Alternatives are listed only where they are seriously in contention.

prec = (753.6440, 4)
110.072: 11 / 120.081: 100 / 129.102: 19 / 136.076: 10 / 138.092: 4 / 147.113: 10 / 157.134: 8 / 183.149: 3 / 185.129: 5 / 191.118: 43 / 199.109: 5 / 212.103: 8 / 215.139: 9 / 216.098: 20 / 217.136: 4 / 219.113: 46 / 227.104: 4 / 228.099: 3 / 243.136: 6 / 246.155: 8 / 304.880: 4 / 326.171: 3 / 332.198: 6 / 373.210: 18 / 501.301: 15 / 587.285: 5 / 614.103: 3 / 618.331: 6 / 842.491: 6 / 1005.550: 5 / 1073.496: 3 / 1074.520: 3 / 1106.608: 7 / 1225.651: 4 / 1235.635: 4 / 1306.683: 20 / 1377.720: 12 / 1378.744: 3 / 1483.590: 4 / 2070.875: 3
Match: FAIESSDRVTAVSSALAAETYDLIKPEK 0.90
Formula: C133H215N33O46
Calculated mass: 3010.5499 Da
Bonds covered: 11 of 27
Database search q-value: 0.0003
Protein match: N-acetyl-alpha-D-glucosaminyl L-malate synthase (bshA, P42982)
Protein's organism: Bacillus subtilis
Precursor neutral mass: 3010.547 Da
Order not shown by the fragments: F1-A2, E4-L16, D22-I24, P26-E27
Annotation:
  120.08 imm F
  129.10 y1-H2O
  136.08 imm Y
  147.11 y1
  157.13 internal AI-CO
  185.13 internal AI
  191.12 a2
  199.11 internal PE-CO
  215.14 internal IE-CO
  219.11 b2
  227.10 internal PE
  243.14 internal IE
  332.20 b3
  373.21 y3
  501.30 y4
  618.33 y10++
  842.49 y7
  1005.55 y8
  1106.61 y9
  1235.64 y10
  1306.68 y11
  1377.72 y12

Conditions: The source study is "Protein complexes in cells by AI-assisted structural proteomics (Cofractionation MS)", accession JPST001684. Material from Bacillus subtilis subsp. subtilis str. 168 was analysed. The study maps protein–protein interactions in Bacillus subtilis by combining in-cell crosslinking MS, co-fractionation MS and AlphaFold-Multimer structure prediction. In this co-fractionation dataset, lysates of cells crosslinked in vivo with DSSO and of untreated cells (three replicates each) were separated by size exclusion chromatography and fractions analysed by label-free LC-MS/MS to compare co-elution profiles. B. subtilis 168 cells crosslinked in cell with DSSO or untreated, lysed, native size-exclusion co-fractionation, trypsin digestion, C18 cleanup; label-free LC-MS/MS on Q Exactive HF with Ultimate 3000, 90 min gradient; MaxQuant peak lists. Digestion: trypsin.